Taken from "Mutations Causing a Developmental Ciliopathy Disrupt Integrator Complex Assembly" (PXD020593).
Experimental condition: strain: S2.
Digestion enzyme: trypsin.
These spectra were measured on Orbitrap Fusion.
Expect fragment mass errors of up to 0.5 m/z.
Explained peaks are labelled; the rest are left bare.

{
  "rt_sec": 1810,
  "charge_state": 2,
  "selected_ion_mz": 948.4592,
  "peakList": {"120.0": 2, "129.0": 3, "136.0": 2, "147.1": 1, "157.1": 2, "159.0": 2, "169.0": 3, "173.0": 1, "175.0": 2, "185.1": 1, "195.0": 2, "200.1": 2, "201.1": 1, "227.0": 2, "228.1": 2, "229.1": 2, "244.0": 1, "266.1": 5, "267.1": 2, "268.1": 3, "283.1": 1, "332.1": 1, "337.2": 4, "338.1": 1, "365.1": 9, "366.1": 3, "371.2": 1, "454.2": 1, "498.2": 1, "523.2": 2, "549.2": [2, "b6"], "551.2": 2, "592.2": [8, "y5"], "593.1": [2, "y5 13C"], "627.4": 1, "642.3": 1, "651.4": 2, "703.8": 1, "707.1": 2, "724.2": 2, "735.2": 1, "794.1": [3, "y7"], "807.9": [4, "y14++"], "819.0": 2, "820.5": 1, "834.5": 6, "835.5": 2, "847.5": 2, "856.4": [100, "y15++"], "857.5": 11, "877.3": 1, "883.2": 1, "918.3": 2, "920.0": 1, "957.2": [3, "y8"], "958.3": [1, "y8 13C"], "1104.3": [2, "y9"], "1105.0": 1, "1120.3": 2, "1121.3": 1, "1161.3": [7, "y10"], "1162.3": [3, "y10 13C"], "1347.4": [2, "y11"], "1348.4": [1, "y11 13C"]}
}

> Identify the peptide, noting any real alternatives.
ALPPAVWGFYSDGC[+57.0215]SIR, firm

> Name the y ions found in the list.
y5, y7, y8, y9, y10, y11, y14 and y15.

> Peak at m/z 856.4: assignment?
For m/z 856.4, the assignment is y15++: the last 15 residues (PPAVWGFYSDGCSIR), charge 2+.